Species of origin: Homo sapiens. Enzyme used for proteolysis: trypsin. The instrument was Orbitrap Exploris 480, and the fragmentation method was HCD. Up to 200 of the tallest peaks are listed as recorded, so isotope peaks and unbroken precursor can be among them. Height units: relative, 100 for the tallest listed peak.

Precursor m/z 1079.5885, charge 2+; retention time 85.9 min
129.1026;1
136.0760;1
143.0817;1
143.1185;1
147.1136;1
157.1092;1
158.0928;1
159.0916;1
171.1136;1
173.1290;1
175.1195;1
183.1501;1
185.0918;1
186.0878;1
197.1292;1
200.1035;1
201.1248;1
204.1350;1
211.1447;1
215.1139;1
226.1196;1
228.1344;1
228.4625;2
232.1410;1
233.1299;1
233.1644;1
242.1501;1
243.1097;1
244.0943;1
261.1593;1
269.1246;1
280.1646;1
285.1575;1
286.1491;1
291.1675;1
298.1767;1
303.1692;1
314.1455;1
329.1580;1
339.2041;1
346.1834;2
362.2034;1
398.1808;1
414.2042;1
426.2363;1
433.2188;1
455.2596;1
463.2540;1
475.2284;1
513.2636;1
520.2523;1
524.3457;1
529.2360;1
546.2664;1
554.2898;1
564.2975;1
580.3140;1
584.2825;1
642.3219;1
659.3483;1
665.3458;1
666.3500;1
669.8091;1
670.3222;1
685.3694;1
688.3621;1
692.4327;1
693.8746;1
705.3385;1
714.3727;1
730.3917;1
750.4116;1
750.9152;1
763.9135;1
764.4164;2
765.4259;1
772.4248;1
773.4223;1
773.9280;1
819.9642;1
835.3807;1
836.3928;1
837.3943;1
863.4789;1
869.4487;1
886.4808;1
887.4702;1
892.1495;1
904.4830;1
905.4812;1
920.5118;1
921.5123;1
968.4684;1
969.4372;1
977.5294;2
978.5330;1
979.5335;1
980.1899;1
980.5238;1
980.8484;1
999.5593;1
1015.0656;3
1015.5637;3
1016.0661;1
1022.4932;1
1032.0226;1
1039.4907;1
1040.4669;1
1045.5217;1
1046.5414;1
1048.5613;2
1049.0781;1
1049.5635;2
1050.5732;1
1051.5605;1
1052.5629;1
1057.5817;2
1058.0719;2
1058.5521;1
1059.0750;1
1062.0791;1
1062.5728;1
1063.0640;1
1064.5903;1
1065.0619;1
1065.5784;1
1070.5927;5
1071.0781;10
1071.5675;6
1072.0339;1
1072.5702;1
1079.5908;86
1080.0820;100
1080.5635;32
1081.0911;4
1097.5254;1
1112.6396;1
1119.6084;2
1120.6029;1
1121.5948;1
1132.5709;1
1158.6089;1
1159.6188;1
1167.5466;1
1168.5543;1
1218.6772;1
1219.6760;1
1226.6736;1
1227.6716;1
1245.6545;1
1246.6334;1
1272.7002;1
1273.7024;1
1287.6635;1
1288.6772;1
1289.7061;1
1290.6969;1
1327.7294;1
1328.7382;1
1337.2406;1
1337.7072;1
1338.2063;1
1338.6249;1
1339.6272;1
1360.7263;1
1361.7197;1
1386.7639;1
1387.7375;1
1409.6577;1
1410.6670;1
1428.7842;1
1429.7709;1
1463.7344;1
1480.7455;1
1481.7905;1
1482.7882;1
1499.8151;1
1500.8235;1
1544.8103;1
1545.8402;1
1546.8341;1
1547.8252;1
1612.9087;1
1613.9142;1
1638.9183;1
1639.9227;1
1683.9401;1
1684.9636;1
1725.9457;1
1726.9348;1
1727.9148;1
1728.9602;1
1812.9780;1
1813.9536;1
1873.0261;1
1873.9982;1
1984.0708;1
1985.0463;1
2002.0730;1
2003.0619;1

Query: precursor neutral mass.
Computed: 2157.162 Da. Method: (m/z − 1.00728) × 2.

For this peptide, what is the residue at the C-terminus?
R (arginine).

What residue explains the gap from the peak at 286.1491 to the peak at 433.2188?
A difference of 147.0697 is observed; it matches phenylalanine (F), residue mass 147.0684.

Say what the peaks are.
175.1195 is y1 +R, 232.1410 is y2 +G, 346.1834 is y3 +N, 475.2284 is y4 +E, 546.2664 is y5 +A, 659.3483 is y6 +L, 772.4248 is y7 +L, 886.4808 is y8 +N, 999.5593 is y9 +I, 1112.6396 is y10 +L, 1226.6736 is y11 +N, 1327.7294 is y12 +T, 1428.7842 is y13 +T, 1638.9183 is y15 +PL, 819.9642 is y15++, 1725.9457 is y16 +S, 863.4789 is y16++, 1873.0261 is y17 +F, 1015.0656 is y18++ +R, 286.1491 is b2 +ER, 433.2188 is b3 +F, 520.2523 is b4 +S, 730.3917 is b6 +PL, 1046.5414 is b9 +TTN, 1159.6188 is b10 +L, 580.3140 is b10++, 1272.7002 is b11 +I, 1386.7639 is b12 +N, 693.8746 is b12++, 1499.8151 is b13 +L, 750.4116 is b13++, 1612.9087 is b14 +L, 1683.9401 is b15 +A, 1812.9780 is b16 +E, 1984.0708 is b18 +NG, 157.1092 is y1-H2O, 158.0928 is y1-NH3, 215.1139 is y2-NH3, 329.1580 is y3-NH3, 529.2360 is y5-NH3, 642.3219 is y6-NH3, 869.4487 is y8-NH3, 269.1246 is b2-NH3, 685.3694 is b12-NH3++, 1481.7905 is b13-H2O, 1070.5927 is p-H2O++, 1071.0781 is p-NH3++, 1079.5908 is p++, 183.1501 is internal-PL-CO, 185.0918 is internal-SP, 211.1447 is internal-PL, 228.1344 is internal-NL, 244.0943 is internal-EN, 280.1646 is internal-SPL-H2O, 298.1767 is internal-SPL, 455.2596 is internal-NLIN, 750.9152 is b13++ M+1, 773.4223 is y7 M+1, 1015.5637 is y18++ M+1, 1016.0661 is y18++ M+2, 1227.6716 is y11 M+1, 1273.7024 is b11 M+1, 1328.7382 is y12 M+1, 1482.7882 is b13-H2O M+1, 1500.8235 is b13 M+1, 1613.9142 is b14 M+1, 1639.9227 is y15 M+1, 1726.9348 is y16 M+1

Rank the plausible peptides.
ERFSPLTTNLINLLAENGR
Match confidence: 0.99
Other candidates: none close